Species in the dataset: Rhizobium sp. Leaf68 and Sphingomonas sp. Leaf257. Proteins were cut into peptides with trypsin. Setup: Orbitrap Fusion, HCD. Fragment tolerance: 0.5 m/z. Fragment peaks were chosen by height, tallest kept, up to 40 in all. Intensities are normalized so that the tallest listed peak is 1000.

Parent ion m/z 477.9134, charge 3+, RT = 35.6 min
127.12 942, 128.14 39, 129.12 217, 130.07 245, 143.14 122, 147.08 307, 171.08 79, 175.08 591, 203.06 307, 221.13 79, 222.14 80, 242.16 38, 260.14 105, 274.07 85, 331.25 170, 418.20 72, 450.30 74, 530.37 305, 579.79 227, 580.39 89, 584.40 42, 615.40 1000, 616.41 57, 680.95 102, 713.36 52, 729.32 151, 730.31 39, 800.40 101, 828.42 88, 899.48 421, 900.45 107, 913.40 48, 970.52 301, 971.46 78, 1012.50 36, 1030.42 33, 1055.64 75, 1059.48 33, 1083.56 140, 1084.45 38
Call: AMAVAARDEADALK, almost certain
Calculated monoisotopic mass: 1430.7188 Da
Explained intensity: 53%
Backbone bonds with an ion: 7 of 13
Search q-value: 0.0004
Neutral mass: 1430.718 Da
Peaks accounted for: {"129.12": "y1-H2O", "130.07": "y1-NH3", "147.08": "y1", "175.08": "a2", "203.06": "b2", "242.16": "y2-H2O", "260.14": "y2", "274.07": "b3", "331.25": "y3", "450.30": "y8-H2O++", "530.37": "y10++", "579.79": "y11++", "615.40": "y12++", "680.95": "y13++", "1059.48": "y10"}